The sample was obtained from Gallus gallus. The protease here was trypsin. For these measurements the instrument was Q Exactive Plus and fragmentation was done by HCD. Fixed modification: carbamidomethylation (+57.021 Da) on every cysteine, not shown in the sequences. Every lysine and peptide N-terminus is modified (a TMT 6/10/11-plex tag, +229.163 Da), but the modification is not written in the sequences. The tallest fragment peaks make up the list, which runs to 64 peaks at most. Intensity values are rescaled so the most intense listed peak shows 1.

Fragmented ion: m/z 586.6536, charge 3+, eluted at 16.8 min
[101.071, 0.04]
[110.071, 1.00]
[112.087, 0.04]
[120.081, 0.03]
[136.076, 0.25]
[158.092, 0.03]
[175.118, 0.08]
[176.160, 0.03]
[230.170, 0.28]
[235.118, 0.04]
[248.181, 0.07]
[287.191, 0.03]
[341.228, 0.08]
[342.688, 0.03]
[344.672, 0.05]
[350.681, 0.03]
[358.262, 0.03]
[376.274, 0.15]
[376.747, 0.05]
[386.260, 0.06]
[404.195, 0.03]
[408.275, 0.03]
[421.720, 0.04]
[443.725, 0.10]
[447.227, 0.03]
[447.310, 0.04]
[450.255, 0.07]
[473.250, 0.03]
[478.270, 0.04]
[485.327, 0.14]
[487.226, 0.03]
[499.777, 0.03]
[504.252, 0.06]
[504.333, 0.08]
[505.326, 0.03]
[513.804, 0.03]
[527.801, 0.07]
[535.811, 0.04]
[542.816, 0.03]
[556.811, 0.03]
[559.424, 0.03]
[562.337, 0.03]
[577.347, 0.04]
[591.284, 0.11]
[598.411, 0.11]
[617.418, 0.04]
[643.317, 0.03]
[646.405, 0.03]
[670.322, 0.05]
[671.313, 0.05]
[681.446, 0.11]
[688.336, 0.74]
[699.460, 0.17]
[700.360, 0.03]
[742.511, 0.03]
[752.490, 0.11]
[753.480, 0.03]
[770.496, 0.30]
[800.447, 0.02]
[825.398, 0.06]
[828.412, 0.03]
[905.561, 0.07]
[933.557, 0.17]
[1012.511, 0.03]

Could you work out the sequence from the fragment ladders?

Precursor m/z 586.6536, charge 3+, neutral mass 1756.939 Da.

The y series is read from the C-terminus and starts from water plus a proton (19.018):
y1 175.118: +156.100 = R
y ion 447.227: +272.109 = a gap, not read here
y ion 504.252: +57.025 = G
y ion 591.284: +87.032 = S
y ion 688.336: +97.052 = P
y ion 825.398: +137.062 = H
Intact peptide (MH+) less the final y ion: 932.55 = a gap, not read here

Reading the b ions from the N-terminus, with a proton (1.007) as the start:
b1 287.191: +286.184 = G with the terminal +229.16
b2 386.260: +99.069 = V
b3 485.327: +99.067 = V
b4 598.411: +113.084 = L/I
b5 699.460: +101.049 = T
b6 770.496: +71.036 = A
b7 933.557: +163.061 = Y

Sequence with mass gaps: GVVLTAYHPSG<272.109>R. Read L as L or I.

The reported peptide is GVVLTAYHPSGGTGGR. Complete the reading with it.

- GTGG: calculated 272.112, observed 272.109
Peptide mass: 1756.942 Da (calculated).

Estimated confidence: very high, 99%
Annotation:
110.071 imm H
688.336 y8
770.496 b6
230.170 intact tag
136.076 imm Y
933.557 b7
699.460 b5
485.327 b3
681.446 b5-H2O
591.284 y7
752.490 b6-H2O
598.411 b4
175.118 y1
905.561 a7
386.260 b2
504.252 y6
825.398 y9
670.322 y8-H2O
344.672 y8(2+)
671.313 y8-NH3
235.118 int. HP
112.087 imm R-NH3
535.811 b8(2+)
487.226 y6-NH3
447.227 y5
404.195 y9-H2O(2+)
158.092 y1-NH3
287.191 b1
358.262 a2